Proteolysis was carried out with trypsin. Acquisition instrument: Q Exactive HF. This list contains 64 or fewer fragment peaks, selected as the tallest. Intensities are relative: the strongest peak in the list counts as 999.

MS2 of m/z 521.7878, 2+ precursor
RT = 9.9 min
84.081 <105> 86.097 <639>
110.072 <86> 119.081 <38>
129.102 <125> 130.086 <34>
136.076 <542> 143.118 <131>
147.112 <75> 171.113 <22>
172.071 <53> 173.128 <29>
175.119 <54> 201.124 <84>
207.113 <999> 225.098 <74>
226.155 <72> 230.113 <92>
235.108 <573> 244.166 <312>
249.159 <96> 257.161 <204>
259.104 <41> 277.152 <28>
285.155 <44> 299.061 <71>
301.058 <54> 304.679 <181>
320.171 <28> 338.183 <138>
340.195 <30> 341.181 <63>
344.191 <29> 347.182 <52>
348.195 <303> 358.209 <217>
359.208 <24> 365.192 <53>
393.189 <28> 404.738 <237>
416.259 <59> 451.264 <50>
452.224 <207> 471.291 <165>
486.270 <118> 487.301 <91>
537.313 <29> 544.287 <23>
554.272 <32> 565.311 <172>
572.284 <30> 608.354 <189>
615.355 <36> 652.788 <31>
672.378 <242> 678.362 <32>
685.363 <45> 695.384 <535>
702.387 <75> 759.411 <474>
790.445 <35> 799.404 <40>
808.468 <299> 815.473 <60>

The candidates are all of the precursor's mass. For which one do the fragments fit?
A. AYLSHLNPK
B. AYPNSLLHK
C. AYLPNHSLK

Option: A; peptide: AYLSHLNPK. A count of matched b and y ions gives 15 for A, 6 for B and 7 for C.

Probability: 99%
Peaks accounted for:
84.081	K-NH3 immonium
86.097	L/I immonium
110.072	H immonium
129.102	y(1)-H2O
130.086	y(1)-NH3
136.076	Y immonium
147.112	y(1)
173.128	int. LS-CO
201.124	int. LS
207.113	a(2)
225.098	int. SH
226.155	y(2)-H2O
235.108	b(2)
244.166	y(2)
249.159	int. YL-CO
277.152	int. YL
304.679	y(5)++
320.171	int. LSH-H2O
338.183	int. LSH
340.195	y(3)-H2O
341.181	y(3)-NH3
348.195	b(3)
358.209	y(3)
365.192	int. HLN
404.738	y(7)++
451.264	int. LSHL
452.224	int. SHLN
471.291	y(4)
486.270	y(8)++
544.287	a(5)
554.272	b(5)-H2O
572.284	b(5)
608.354	y(5)
678.362	y(6)-NH3
685.363	b(6)
695.384	y(6)
790.445	y(7)-H2O
799.404	b(7)
808.468	y(7)